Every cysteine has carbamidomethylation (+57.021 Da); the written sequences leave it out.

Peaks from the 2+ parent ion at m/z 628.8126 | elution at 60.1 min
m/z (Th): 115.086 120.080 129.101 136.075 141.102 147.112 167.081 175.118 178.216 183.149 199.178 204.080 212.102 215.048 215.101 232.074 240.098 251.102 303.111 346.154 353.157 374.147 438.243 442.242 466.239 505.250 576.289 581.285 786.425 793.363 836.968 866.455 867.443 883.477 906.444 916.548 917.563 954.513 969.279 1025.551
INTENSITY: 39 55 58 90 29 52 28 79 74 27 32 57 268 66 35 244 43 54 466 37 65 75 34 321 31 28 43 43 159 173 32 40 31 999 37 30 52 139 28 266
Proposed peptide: ACAAPPLAGWSR, 99%
Calculated monoisotopic mass: 1255.6132 Da | Explained intensity: 66% | Backbone bonds with an ion: 7 of 11 | Protein match: Rhodopsin (RHO, P08100) | Residues: 166-177 | Species: Homo sapiens | Neutral mass: 1255.611 Da | Cleavage: one end was not made by the enzyme | Order not shown by the fragments: A1-C2, P6-L7, G9-S11
Explained peaks:
175.118,y1
204.080,a2
232.074,b2
303.111,b3
346.154,a4
374.147,b4
442.242,y8++
505.250,y4
576.289,y5
786.425,y7
866.455,y8-NH3
883.477,y8
954.513,y9
1025.551,y10

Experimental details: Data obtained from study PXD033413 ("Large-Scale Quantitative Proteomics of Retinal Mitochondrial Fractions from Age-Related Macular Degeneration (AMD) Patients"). The sample derives from Homo sapiens. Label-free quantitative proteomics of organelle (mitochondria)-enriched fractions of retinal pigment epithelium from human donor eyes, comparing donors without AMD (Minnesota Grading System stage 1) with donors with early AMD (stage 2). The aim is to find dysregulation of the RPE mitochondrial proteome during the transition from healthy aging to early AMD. Recorded for this sample: material: retinal pigment epithelium, organelle-enriched fraction; clinical group: early AMD (Minnesota Grading System stage 2). Digest: trypsin. Instrument: Orbitrap Fusion Lumos.